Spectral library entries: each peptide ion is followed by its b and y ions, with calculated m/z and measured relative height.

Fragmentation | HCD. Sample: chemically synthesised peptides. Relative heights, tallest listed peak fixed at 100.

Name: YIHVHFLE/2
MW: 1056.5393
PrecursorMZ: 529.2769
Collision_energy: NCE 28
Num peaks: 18
148.060 38 y1
261.145 45 y2
277.155 15 b2
325.674 20 b5++
391.203 74 y6++
399.208 97 b6++
408.213 9 y3
414.214 44 b3
447.745 20 y7++
455.750 50 b7++
513.282 24 b4
545.272 40 y4
644.340 25 y5
650.341 84 b5
781.399 100 y6
797.409 81 b6
894.483 8 y7
910.493 11 b7

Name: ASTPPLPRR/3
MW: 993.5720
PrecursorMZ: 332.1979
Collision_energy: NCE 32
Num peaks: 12
159.076 10 b2
175.119 78 y1
214.640 9 y3++
271.182 9 y4++
319.708 100 y5++
368.235 95 y6++
418.759 9 y7++
428.273 31 y3
462.275 5 y8++
541.357 10 y4
638.410 58 y5
735.462 8 y6

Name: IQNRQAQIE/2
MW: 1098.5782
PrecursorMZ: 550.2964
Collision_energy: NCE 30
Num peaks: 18
148.060 26 y1
242.150 21 b2
261.145 44 y2
320.680 2 b5++
356.193 10 b3
389.203 4 y3
420.228 59 b7++
460.240 2 y4
476.770 11 b8++
493.754 3 y8++
512.294 7 b4
640.353 7 b5
711.390 31 b6
744.400 4 y6
839.448 100 b7
858.443 33 y7
952.532 11 b8
986.501 8 y8

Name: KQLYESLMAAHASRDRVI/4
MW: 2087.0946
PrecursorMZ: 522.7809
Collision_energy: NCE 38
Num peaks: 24
132.102 11 y1
257.161 9 b2
318.514 5 y8+++
342.193 3 y9+++
365.872 3 y10+++
370.245 11 b3
387.271 9 y3
408.738 7 y7++
409.552 3 y11+++
447.247 3 y12+++
477.267 16 y8++
502.298 2 y4
512.786 29 y9++
533.308 11 b4
548.305 92 y10++
568.294 3 b10++
613.825 100 y11++
662.351 12 b5
670.367 14 y12++
713.883 17 y13++
749.383 15 b6
778.404 6 y14++
859.936 3 y15++
862.467 6 b7

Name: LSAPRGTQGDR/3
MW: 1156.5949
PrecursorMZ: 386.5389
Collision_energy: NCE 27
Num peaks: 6
175.119 5 y1
201.123 3 b2
443.728 16 y8++
479.247 37 y9++
522.763 100 y10++
633.295 1 y6

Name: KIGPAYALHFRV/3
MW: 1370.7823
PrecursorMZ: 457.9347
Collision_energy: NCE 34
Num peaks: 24
118.086 3 y1
242.186 9 b2
274.187 12 y2
279.661 41 y4++
299.208 3 b3
336.203 12 y5++
371.722 9 y6++
421.256 60 y3
453.253 24 y7++
467.298 16 b5
488.772 9 y8++
537.298 44 y9++
558.315 100 y4
565.809 74 y10++
622.351 10 y11++
630.361 15 b6
671.399 60 y5
701.398 15 b7
742.436 75 y6
814.482 3 b8
905.499 44 y7
976.536 31 y8
1073.589 4 y9
1130.611 6 y10

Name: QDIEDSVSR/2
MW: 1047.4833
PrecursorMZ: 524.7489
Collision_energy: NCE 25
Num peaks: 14
175.119 10 y1
244.093 31 b2
262.151 31 y2
346.664 4 y6++
357.177 16 b3
361.219 14 y3
403.206 17 y7++
448.251 58 y4
486.219 5 b4
563.278 96 y5
601.246 3 b5
692.321 100 y6
805.405 59 y7
920.432 16 y8

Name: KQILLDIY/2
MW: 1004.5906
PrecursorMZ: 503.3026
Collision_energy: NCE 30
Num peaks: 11
182.081 86 y1
257.161 3 b2
295.165 9 y2
298.710 1 b5++
356.224 1 b6++
370.245 12 b3
483.329 16 b4
596.413 16 b5
636.360 1 y5
711.440 100 b6
824.524 41 b7

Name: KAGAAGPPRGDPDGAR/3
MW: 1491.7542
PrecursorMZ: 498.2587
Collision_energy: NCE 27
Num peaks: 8
303.178 21 y3
489.759 42 b11++
515.257 42 y5
547.771 11 y11++
583.289 16 y12++
595.799 21 b13++
647.318 68 y14++
682.837 100 y15++

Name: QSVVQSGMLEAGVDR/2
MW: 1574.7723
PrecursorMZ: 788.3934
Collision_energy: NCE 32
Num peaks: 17
175.119 48 y1
216.098 45 b2
290.146 11 y2
315.166 59 b3
389.214 2 y3
414.235 14 b4
446.236 20 y4
517.273 41 y5
646.315 27 y6
759.400 28 y7
890.440 14 y8
947.461 57 y9
1034.494 100 y10
1162.552 89 y11
1261.620 57 y12
1360.689 13 y13
1447.721 4 y14

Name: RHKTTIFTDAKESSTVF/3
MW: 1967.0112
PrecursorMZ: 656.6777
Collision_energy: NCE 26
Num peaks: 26
166.086 86 y1
262.159 1 b4++
265.155 18 y2
294.167 4 b2
369.224 24 b6++
422.262 4 b3
442.759 22 b7++
493.283 10 b8++
523.310 2 b4
550.796 11 b9++
586.315 25 b10++
624.358 4 b5
650.362 9 b11++
714.883 12 b12++
737.442 10 b6
758.399 8 b13++
797.404 4 y7
801.915 8 b14++
852.439 94 b15++
868.441 4 y8
901.973 100 b16++
983.468 7 y9
1084.516 9 y10
1100.585 5 b9
1171.622 4 b10
1231.584 6 y11

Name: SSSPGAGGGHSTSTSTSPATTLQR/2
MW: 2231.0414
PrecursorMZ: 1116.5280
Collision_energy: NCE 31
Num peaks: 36
175.119 14 y1
303.178 8 y2
416.262 7 y3
517.309 11 y4
601.258 1 b8
618.357 9 y5
658.279 3 b9
689.394 4 y6
786.447 42 y7
787.892 8 y15++
795.338 18 b10
816.403 4 y16++
844.914 7 y17++
882.370 11 b11
908.943 8 y19++
937.454 5 y20++
974.527 12 y9
983.418 7 b12
985.980 100 y21++
1029.496 18 y22++
1061.559 18 y10
1070.450 4 b13
1073.012 3 y23++
1162.606 14 y11
1171.497 3 b14
1249.638 20 y12
1350.686 21 y13
1359.577 3 b16
1437.718 29 y14
1446.609 5 b17
1574.777 7 y15
1614.699 1 b19
1631.798 3 y16
1688.820 4 y17
1745.841 7 y18
1873.900 3 y20

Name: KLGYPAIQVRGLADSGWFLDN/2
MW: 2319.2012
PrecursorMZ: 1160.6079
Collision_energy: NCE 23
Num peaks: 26
242.186 1 b2
248.088 2 y2
361.172 2 y3
462.271 21 b4
508.240 5 y4
630.361 2 b6
741.925 2 b14++
743.445 6 b7
751.341 2 y6
838.373 17 y7
871.504 2 b8
906.991 15 b17++
929.976 7 y17++
953.400 2 y8
970.572 2 b9
980.526 23 b18++
1011.508 2 y18++
1024.437 3 y9
1037.068 28 b19++
1040.018 9 y19++
1094.581 100 b20++
1096.560 10 y20++
1126.673 3 b10
1194.543 2 y11
1296.779 2 b12
1482.843 4 b14